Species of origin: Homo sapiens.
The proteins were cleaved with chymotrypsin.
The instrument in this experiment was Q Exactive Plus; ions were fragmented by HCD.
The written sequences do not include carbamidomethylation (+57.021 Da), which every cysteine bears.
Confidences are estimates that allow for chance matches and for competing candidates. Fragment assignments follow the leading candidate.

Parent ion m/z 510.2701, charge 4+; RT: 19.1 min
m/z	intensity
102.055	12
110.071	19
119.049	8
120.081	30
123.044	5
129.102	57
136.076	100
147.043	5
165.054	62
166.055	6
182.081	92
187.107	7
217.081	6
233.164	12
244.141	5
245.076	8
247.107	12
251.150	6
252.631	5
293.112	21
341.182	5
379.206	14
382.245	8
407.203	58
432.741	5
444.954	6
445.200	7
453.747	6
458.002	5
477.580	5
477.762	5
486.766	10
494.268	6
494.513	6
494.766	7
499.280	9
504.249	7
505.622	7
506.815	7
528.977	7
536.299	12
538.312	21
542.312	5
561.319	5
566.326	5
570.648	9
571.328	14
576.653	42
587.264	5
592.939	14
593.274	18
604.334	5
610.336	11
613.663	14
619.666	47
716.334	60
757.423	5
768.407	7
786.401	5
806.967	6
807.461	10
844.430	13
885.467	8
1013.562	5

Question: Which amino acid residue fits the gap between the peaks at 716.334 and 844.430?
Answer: Delta = 128.096; match: lysine (K) (residue mass 128.095).

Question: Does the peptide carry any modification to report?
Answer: No reportable modification.

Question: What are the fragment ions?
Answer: 182.081 -> y(1) +Y | 244.141 -> b(2) +RS | 407.203 -> b(3) +Y | 252.631 -> b(4) 2+ +P | 716.334 -> b(6) +PD | 844.430 -> b(7) +K | 486.766 -> b(8) 2+ +K | 536.299 -> b(9) 2+ +V | 757.423 -> b(13) 2+ | 806.967 -> b(14) 2+ +V | 538.312 -> b(14) 3+ | 576.653 -> b(15) 3+ +D | 619.666 -> b(16) 3+ +E | 293.112 -> y(2)-H2O | 477.762 -> b(8)-H2O 2+ | 379.206 -> a(3) | 217.081 -> internal DE-CO | 245.076 -> internal DE | 341.182 -> internal PDK | 566.326 -> internal PPDKK | 102.055 -> E immonium | 136.076 -> Y immonium

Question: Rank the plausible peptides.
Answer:
  RSYPPDKKVKAKDVDEY (0.99)

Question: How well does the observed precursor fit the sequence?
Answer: -0.9 ppm, based on a calculated m/z of 510.2706.